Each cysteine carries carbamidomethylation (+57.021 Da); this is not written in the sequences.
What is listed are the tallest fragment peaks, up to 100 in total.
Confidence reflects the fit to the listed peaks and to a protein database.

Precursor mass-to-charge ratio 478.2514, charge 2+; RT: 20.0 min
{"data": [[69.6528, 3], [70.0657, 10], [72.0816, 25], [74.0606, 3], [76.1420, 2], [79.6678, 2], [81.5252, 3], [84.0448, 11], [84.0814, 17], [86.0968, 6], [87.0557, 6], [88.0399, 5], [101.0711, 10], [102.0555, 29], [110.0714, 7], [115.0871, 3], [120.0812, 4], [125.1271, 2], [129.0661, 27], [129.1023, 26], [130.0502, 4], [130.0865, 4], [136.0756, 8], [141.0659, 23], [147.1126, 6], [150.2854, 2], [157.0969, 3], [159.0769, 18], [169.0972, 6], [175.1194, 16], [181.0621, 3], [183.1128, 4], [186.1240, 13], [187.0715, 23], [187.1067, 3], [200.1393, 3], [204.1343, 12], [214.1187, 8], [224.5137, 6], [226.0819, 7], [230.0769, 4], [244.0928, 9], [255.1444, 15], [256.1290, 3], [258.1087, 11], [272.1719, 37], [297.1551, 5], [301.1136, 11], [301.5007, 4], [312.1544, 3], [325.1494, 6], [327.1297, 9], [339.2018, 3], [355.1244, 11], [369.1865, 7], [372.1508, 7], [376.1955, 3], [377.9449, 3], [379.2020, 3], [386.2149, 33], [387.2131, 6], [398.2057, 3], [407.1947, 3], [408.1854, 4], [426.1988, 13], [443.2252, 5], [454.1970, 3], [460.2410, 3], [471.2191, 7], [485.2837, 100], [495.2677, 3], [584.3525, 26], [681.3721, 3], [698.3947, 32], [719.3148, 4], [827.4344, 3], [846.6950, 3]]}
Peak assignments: 175.12 is y(1) +R; 272.17 is y(2) +P; 386.21 is y(3) +N; 485.28 is y(4) +V; 584.35 is y(5) +V; 698.39 is y(6) +N; 827.43 is y(7) +E; 129.07 is b(2) +AG; 258.11 is b(3) +E; 372.15 is b(4) +N; 471.22 is b(5) +V; 255.14 is y(2)-NH3; 369.19 is y(3)-NH3; 681.37 is y(6)-NH3; 355.12 is b(4)-NH3; 454.20 is b(5)-NH3; 101.07 is a(2); 443.23 is a(5); 159.08 is GE-CO internal; 186.12 is NV-CO internal; 187.07 is GE internal; 214.12 is NV internal; 226.08 is EN-H2O internal; 244.09 is EN internal; 301.11 is GEN internal; 70.07 is imm(P); 72.08 is imm(V); 84.04 is imm(E-H2O); 87.06 is imm(N); 102.06 is imm(E)
Proposed peptide: AGENVVNPR - confident
PTMs: none
Molecular formula: C39H66N14O14
Theoretical neutral mass: 954.4883 Da
Matched intensity: 67%
Cleavages seen: 7 of 8
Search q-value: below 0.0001
Neutral mass: 954.488 Da
Residues the ladder does not order: A1-G2

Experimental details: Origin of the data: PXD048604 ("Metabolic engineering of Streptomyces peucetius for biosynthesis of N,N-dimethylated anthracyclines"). The origin of the sample is Streptomyces peucetius subsp. caesius. The peptides result from digestion with trypsin. Measured on Q Exactive HF (HCD).